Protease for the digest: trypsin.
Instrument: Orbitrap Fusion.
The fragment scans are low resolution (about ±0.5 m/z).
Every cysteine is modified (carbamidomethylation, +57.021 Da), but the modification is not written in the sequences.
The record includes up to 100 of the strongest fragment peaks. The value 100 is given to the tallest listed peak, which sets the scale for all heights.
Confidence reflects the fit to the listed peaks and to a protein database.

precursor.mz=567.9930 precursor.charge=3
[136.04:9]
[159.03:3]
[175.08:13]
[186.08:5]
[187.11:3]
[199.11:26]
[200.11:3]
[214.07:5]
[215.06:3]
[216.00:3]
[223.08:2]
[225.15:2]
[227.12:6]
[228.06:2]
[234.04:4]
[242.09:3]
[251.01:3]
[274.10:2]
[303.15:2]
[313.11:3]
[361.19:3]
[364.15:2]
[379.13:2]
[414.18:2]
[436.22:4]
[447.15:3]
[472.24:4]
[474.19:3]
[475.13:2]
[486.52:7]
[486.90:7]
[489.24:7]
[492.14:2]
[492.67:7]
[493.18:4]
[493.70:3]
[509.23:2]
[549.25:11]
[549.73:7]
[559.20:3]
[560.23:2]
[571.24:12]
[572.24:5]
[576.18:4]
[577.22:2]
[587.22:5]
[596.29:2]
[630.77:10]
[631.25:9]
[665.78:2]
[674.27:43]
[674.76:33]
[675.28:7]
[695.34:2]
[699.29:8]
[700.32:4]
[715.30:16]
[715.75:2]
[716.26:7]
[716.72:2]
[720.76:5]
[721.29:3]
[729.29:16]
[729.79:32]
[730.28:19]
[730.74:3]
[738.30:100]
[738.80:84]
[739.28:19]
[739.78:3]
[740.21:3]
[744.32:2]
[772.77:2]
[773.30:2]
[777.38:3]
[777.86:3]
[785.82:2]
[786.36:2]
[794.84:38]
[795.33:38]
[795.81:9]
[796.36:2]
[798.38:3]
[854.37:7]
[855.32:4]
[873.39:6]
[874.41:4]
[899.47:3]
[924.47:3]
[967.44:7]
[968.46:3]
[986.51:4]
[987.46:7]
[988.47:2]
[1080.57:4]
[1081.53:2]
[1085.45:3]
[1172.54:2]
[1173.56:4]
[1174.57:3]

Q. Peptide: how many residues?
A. A total of 14 residues.

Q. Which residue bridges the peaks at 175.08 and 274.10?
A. With a residue mass of 99.07, valine (V) matches the gap of 99.02.

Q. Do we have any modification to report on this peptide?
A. No modification to report.

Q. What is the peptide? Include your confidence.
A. ILQSYIIRPENTVR, 0.99

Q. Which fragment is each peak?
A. Y immonium = 136.04 | y1 = 175.08 | a2 = 199.11 | b2 = 227.12 | y2 = 274.10 | y7++ = 436.22 | y4 = 489.24 | y9++ = 549.25 | y10++ = 630.77 | y11++ = 674.27 | y6 = 715.30 | y12-H2O++ = 729.29 | y12++ = 738.30 | y13++ = 794.84 | b8 = 987.46 | b8 isotope = 988.47

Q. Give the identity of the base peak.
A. m/z 738.30 corresponds to y12++, i.e. the last 12 residues (QSYIIRPENTVR), charge 2+.

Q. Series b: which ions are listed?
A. b2 and b8.

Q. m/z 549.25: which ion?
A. The ion y9++ gives the peak at m/z 549.25; it corresponds to the last 9 residues (IIRPENTVR), charge 2+.